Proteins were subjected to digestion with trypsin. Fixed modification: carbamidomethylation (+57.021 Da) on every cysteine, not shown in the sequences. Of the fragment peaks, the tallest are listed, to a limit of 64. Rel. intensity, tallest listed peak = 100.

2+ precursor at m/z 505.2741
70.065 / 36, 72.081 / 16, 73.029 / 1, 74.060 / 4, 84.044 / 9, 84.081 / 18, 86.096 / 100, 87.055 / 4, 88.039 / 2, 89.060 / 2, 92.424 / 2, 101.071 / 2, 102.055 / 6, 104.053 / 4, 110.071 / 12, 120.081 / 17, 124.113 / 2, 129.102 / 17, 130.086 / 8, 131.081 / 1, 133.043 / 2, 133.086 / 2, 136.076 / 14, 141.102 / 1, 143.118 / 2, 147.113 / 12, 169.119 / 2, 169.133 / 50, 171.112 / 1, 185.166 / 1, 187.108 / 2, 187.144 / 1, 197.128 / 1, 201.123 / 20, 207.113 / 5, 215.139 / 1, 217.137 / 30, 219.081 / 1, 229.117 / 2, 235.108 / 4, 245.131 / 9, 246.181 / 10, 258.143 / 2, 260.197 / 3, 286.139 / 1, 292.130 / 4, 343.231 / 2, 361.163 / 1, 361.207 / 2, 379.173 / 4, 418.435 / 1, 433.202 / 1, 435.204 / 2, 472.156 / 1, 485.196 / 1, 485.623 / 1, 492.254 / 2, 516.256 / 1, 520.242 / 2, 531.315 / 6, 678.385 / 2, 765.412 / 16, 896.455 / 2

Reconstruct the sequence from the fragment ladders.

The precursor at m/z 505.2741 with charge 2+ has a neutral mass of 1008.534 Da.

Reading the y ions from the C-terminus, with water plus a proton (19.018) as the start:
y1 147.113: +128.095 = K
y2 246.181: +99.068 = V
y3 361.207: +115.026 = D
y5 531.315: +170.108 = perhaps A + V, or G + L/I (order unknown)
y6 678.385: +147.070 = F
y7 765.412: +87.027 = S
y8 896.455: +131.043 = M
The gap from the last y ion to the whole peptide (MH+) is 113.09, which corresponds to L/I

Partial sequence: LMSF[gap 170.108]DVK. Any L could be I.

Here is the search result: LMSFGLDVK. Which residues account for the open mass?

170.108: GL, 170.106 by calculation
Whole peptide: calculated 1008.531 Da, measured 1008.534.

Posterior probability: 99%
Annotated peaks: 72.081 (Imm-V); 84.081 (Imm-K-NH3); 86.096 (Imm-L/I); 88.039 (Imm-D); 104.053 (Imm-M); 120.081 (Imm-F); 129.102 (y1-H2O); 130.086 (y1-NH3); 143.118 (int. GL-CO); 147.113 (y1); 171.112 (int. GL); 201.123 (int. LD-CO); 207.113 (int. SF-CO); 217.137 (a2); 219.081 (int. MS); 229.117 (int. LD); 235.108 (int. SF); 245.131 (b2); 246.181 (y2); 286.139 (int. GLD); 292.130 (int. SFG); 361.207 (y3); 531.315 (y5); 678.385 (y6); 765.412 (y7); 896.455 (y8)